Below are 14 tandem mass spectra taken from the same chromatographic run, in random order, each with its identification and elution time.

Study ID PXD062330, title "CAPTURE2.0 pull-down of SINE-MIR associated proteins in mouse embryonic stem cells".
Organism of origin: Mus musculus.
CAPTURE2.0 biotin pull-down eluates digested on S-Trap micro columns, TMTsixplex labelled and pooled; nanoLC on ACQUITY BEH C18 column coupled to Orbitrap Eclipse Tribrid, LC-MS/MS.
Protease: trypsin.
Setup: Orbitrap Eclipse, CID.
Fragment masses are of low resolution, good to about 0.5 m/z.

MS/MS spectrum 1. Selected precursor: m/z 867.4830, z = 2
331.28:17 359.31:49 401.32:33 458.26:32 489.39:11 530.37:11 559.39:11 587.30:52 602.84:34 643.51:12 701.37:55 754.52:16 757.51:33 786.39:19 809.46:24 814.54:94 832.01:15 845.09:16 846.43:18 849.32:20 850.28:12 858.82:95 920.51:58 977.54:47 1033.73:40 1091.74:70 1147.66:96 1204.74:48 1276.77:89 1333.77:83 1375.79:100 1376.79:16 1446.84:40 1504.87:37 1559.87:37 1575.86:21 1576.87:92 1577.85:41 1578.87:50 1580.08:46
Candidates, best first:
1. (+229.16)-EVENLYNIEILR [very strong]
Fragment ions:
- 401.32: y3
- 530.37: y4
- 643.51: y5
- 757.51: y6
- 920.51: y7
- 1033.73: y8
- 1147.66: y9
- 1276.77: y10
- 1375.79: y11
- 359.31: b1
- 458.26: b2
- 587.30: b3
- 701.37: b4
- 814.54: b5
- 977.54: b6
- 1091.74: b7
- 1204.74: b8
- 1333.77: b9
- 1446.84: b10
- 1559.87: b11
- 331.28: a1
- 559.39: a3
- 786.39: a5
- 858.82: precursor-H2O(2+)
- 1376.79: y11 M+1
Eluted at 71.8 min

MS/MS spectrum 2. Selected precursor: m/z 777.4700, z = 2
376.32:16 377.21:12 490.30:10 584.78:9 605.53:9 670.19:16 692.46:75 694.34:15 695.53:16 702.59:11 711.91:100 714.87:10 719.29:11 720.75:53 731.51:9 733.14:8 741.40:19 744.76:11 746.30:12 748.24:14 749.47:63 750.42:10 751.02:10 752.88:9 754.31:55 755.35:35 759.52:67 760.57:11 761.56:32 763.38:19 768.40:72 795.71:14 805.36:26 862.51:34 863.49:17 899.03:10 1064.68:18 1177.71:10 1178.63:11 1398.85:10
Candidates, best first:
1. (+229.16)-FISDIPYLK(+229.16) [very strong]
Fragment ions:
- 376.32: y1
- 749.47: y4
- 862.51: y5
- 1064.68: y7
- 1177.71: y8
- 377.21: b1
- 490.30: b2
- 692.46: b4
- 805.36: b5
- 1178.63: b8
- 731.51: y4-H2O
- 768.40: precursor-H2O(2+)
- 750.42: y4 M+1
- 863.49: y5 M+1
Eluted at 78.9 min

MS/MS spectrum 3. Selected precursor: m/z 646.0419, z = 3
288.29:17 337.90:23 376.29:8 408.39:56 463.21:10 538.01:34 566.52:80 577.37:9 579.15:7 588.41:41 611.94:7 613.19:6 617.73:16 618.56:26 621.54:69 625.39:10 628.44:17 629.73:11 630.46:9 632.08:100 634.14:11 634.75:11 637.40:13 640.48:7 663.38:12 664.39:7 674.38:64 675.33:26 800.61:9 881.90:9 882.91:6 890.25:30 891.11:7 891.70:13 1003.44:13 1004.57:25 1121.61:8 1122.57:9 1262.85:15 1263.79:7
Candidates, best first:
1. (+229.16)-K(+229.16)LDSTAGMPNSK(+229.16) [very strong]
Fragment ions:
- 376.29: y1
- 463.21: y2
- 577.37: y3
- 674.38: y4
- 337.90: y4(2+)
- 1121.61: y9
- 618.56: y10(2+)
- 408.39: b3(2+)
- 1003.44: b5
- 538.01: b6(2+)
- 566.52: b7(2+)
- 1262.85: b8
- 632.08: b8(2+)
- 1263.79: b8 M+1
Eluted at 33.8 min

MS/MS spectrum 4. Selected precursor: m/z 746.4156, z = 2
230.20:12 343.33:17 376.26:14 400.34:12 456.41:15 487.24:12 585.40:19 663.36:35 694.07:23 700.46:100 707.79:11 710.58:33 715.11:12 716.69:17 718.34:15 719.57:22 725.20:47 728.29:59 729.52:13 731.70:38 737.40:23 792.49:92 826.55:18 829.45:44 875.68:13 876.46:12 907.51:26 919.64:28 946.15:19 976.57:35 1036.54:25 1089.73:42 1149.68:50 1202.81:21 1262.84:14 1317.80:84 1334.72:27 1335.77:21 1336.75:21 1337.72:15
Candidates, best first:
1. (+229.16)-LLEDEFIIDR [very strong]
Fragment ions:
- 663.36: y5
- 792.49: y6
- 907.51: y7
- 1036.54: y8
- 1149.68: y9
- 343.33: b1
- 456.41: b2
- 585.40: b3
- 700.46: b4
- 829.45: b5
- 976.57: b6
- 1089.73: b7
- 1202.81: b8
- 1317.80: b9
- 737.40: precursor-H2O(2+)
Eluted at 74.2 min

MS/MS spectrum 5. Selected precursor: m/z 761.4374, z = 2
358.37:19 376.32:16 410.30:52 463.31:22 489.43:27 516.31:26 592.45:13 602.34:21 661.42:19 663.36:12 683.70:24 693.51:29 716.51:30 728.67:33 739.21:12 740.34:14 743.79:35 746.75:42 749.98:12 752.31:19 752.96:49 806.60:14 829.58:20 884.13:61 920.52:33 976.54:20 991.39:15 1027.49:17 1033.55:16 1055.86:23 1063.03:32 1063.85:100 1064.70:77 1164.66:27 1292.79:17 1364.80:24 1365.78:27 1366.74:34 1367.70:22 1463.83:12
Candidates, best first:
1. (+229.16)-QMINLTESK(+229.16) [very strong]
Fragment ions:
- 376.32: y1
- 463.31: y2
- 592.45: y3
- 693.51: y4
- 806.60: y5
- 920.52: y6
- 1033.55: y7
- 1164.66: y8
- 358.37: b1
- 489.43: b2
- 602.34: b3
- 716.51: b4
- 829.58: b5
- 752.31: precursor-H2O(2+)
Eluted at 48.9 min

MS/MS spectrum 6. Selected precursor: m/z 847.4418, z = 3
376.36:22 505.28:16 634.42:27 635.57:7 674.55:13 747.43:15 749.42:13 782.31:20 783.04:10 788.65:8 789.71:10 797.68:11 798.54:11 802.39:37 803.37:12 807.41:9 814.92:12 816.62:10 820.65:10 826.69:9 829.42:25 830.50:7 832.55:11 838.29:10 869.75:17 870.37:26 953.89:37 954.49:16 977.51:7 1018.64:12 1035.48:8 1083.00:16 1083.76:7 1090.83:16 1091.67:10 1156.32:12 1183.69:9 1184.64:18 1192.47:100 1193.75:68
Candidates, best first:
1. (+229.16)-LQSEDSTK(+229.16)SEEVDEEK(+229.16) [very strong]
Fragment ions:
- 376.36: y1
- 505.28: y2
- 634.42: y3
- 749.42: y4
- 977.51: y6
- 1193.75: y8
- 826.69: y10(2+)
- 870.37: y11(2+)
- 1035.48: y14(2+)
- 802.39: b5
- 674.55: b8(2+)
- 782.31: b10(2+)
- 953.89: b13(2+)
- 1018.64: b14(2+)
- 1083.00: b15(2+)
- 635.57: y3 M+1
- 803.37: b5 M+1
Eluted at 33.3 min

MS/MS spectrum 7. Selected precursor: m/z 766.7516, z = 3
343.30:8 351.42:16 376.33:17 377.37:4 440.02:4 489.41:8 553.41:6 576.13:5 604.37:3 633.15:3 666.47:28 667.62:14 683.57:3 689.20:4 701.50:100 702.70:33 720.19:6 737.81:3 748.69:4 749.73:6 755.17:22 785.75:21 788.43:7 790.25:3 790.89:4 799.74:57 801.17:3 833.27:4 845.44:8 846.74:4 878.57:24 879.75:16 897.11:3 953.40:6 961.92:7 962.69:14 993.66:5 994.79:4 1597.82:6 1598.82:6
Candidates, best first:
1. (+229.16)-LPLIVIDDDDDGSPDLK(+229.16) [very strong]
Fragment ions:
- 376.33: y1
- 489.41: y2
- 604.37: y3
- 701.50: y4
- 351.42: y4(2+)
- 788.43: y5
- 845.44: y6
- 343.30: b1
- 553.41: b3
- 666.47: b4
- 878.57: b6
- 993.66: b7
- 1597.82: b13
- 799.74: b13(2+)
- 961.92: b16(2+)
- 683.57: y4-H2O
- 377.37: y1 M+1
- 667.62: b4 M+1
- 702.70: y4 M+1
- 879.75: b6 M+1
- 994.79: b7 M+1
- 1598.82: b13 M+1
Eluted at 81.4 min

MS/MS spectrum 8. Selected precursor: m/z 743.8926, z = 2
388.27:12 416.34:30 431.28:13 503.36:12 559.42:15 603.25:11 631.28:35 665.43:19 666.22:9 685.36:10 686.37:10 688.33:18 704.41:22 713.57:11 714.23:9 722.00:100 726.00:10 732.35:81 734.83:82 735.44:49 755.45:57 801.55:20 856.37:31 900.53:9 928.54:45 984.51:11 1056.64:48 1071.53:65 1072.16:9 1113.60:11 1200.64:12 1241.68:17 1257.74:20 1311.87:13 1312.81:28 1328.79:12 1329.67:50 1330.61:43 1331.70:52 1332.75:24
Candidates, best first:
1. (+229.16)-GESQTPVQGQAR [very strong]
Fragment ions:
- 431.28: y4
- 559.42: y5
- 755.45: y7
- 856.37: y8
- 984.51: y9
- 1071.53: y10
- 1200.64: y11
- 416.34: b2
- 503.36: b3
- 631.28: b4
- 732.35: b5
- 928.54: b7
- 1056.64: b8
- 1113.60: b9
- 1241.68: b10
- 1312.81: b11
- 714.23: b5-H2O
- 388.27: a2
- 603.25: a4
- 704.41: a5
- 900.53: a7
- 734.83: precursor-H2O(2+)
Eluted at 13.9 min

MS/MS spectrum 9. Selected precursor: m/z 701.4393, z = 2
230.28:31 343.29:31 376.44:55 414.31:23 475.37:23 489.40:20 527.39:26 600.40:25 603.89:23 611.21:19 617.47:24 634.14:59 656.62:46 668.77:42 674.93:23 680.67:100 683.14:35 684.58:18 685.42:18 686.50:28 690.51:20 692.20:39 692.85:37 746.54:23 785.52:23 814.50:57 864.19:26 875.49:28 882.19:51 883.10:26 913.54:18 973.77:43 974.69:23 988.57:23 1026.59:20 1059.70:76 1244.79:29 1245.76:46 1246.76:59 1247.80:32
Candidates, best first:
1. (+229.16)-IALEEQLK(+229.16) [very strong]
Fragment ions:
- 376.44: y1
- 489.40: y2
- 617.47: y3
- 746.54: y4
- 875.49: y5
- 988.57: y6
- 1059.70: y7
- 343.29: b1
- 414.31: b2
- 527.39: b3
- 785.52: b5
- 913.54: b6
- 1026.59: b7
- 600.40: y3-NH3
- 692.20: precursor-H2O(2+)
Eluted at 54.9 min

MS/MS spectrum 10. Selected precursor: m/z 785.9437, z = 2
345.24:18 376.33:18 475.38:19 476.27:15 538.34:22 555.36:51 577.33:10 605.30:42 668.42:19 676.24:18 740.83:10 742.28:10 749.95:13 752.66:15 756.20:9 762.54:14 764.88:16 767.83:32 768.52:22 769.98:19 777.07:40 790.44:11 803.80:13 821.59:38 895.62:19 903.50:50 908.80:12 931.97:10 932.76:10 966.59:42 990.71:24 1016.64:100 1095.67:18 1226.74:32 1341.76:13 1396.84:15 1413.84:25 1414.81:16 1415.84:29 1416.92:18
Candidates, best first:
1. (+229.16)-DMEANLLPGLLR [very strong]
Fragment ions:
- 555.36: y5
- 668.42: y6
- 895.62: y8
- 966.59: y9
- 1095.67: y10
- 1226.74: y11
- 345.24: b1
- 476.27: b2
- 605.30: b3
- 676.24: b4
- 790.44: b5
- 903.50: b6
- 1016.64: b7
- 1396.84: b11
- 538.34: y5-NH3
- 577.33: a3
- 777.07: precursor-H2O(2+)
Eluted at 77.7 min

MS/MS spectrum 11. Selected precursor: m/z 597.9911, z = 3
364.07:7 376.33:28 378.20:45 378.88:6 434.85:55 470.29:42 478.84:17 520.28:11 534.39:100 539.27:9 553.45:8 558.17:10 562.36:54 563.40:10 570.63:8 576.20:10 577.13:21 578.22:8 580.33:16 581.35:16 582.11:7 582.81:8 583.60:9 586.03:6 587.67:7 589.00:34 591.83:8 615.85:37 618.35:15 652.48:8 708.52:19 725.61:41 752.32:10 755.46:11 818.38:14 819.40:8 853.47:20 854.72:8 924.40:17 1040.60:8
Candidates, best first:
1. (+229.16)-AMGEHLAQYWK(+229.16) [very strong]
Fragment ions:
- 376.33: y1
- 562.36: y2
- 725.61: y3
- 853.47: y4
- 924.40: y5
- 652.48: y8(2+)
- 618.35: b4
- 755.46: b5
- 378.20: b5(2+)
- 434.85: b6(2+)
- 470.29: b7(2+)
- 534.39: b8(2+)
- 615.85: b9(2+)
- 563.40: y2 M+1
Eluted at 54.7 min

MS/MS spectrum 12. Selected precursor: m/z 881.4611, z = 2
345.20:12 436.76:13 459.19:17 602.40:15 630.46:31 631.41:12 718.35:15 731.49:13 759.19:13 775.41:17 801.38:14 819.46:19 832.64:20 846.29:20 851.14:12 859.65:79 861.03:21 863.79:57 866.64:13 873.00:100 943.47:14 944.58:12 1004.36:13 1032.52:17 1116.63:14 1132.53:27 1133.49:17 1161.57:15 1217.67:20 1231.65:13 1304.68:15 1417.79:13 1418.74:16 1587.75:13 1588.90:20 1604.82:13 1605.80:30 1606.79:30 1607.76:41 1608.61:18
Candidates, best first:
1. (+229.16)-DNSTATALEVVAGER [very strong]
Fragment ions:
- 630.46: y6
- 436.76: y8(2+)
- 943.47: y9
- 1417.79: y14
- 345.20: b1
- 459.19: b2
- 718.35: b5
- 819.46: b6
- 1132.53: b9
- 1231.65: b10
- 1587.75: b14
- 801.38: b6-H2O
- 631.41: y6 M+1
- 1133.49: b9 M+1
Eluted at 52.0 min

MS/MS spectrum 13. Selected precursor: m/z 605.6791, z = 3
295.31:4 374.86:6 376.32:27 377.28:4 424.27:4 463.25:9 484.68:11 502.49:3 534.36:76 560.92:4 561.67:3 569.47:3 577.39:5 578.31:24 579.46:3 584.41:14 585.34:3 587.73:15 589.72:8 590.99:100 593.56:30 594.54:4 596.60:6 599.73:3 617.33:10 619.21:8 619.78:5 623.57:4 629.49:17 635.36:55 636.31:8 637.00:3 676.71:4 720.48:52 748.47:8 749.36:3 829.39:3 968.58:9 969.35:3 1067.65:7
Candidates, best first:
1. (+229.16)-DGVQPLEVLGDSK(+229.16) [very strong]
Fragment ions:
- 376.32: y1
- 463.25: y2
- 578.31: y3
- 635.36: y4
- 748.47: y5
- 374.86: y5(2+)
- 424.27: y6(2+)
- 629.49: b4
- 968.58: b7
- 484.68: b7(2+)
- 1067.65: b8
- 534.36: b8(2+)
- 590.99: b9(2+)
- 720.48: b12(2+)
- 617.33: y4-H2O
- 377.28: y1 M+1
- 579.46: y3 M+1
- 636.31: y4 M+1
- 749.36: y5 M+1
Eluted at 62.6 min

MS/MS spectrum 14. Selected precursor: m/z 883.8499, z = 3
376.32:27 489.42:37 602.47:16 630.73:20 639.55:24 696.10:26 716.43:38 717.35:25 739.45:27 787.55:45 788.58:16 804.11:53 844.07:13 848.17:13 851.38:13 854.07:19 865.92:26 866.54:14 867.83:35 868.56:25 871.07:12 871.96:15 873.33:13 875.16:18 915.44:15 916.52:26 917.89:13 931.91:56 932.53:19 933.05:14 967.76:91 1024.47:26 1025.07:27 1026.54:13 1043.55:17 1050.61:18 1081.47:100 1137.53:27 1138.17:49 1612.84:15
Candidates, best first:
1. (+229.16)-SK(+229.16)LEPYTLSEQQANLIK(+229.16) [very strong]
Fragment ions:
- 376.32: y1
- 489.42: y2
- 602.47: y3
- 716.43: y4
- 1043.55: y7
- 916.52: b4
- 639.55: b7(2+)
- 696.10: b8(2+)
- 739.45: b9(2+)
- 804.11: b10(2+)
- 967.76: b13(2+)
- 1024.47: b14(2+)
- 1081.47: b15(2+)
- 1137.53: b16(2+)
- 1026.54: y7-NH3
- 787.55: y5 or b3
- 867.83: y13(2+) or b11(2+)
- 931.91: y14(2+) or b12(2+)
Eluted at 59.3 min